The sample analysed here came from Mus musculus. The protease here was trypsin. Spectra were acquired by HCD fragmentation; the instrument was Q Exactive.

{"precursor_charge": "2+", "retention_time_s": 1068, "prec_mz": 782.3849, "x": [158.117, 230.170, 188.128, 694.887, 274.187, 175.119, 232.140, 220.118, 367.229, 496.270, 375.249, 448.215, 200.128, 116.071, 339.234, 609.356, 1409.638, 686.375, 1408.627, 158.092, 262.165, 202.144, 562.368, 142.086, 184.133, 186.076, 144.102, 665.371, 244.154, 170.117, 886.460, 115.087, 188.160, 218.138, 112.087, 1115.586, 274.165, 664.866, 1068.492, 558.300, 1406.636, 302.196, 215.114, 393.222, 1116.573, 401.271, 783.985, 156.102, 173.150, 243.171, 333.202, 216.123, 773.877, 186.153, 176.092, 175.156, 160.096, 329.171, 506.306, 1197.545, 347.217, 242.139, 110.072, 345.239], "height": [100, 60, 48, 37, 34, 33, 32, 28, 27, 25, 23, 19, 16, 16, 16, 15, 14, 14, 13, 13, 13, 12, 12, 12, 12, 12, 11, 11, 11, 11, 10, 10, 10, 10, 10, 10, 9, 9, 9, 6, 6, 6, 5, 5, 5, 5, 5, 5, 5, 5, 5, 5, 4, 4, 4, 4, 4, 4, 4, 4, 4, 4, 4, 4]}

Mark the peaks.
175.12 = y1 +R; 232.14 = y2 +G; 448.22 = y4 +SE; 1068.49 = y9; 1197.55 = y10 +E; 367.23 = b1 +[TMT6plex]-H; 496.27 = b2 +E; 609.36 = b3 +L; 886.46 = b5 +YN; 158.09 = y1-NH3; 215.11 = y2-NH3; 339.23 = a1; 773.88 = parent-NH3^2; 110.07 = imm H; 112.09 = imm R-NH3; 230.17 = cleaved tag

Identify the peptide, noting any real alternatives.
[TMT6plex]-HELYNTESEGR (very high, 99%)

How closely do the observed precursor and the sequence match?
The calculated m/z comes out at 782.3837, for an error of +1.6 ppm.

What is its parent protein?
Nicotinamide/nicotinic acid mononucleotide adenylyltransferase 1 (Nmnat1, Q9EPA7), residues 252 to 262 (shared; other genes: 1).

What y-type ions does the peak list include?
y1, y2, y4, y9 and y10.

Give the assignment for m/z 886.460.
m/z 886.460, ion b5, the first 5 residues (HELYN), charge 1+.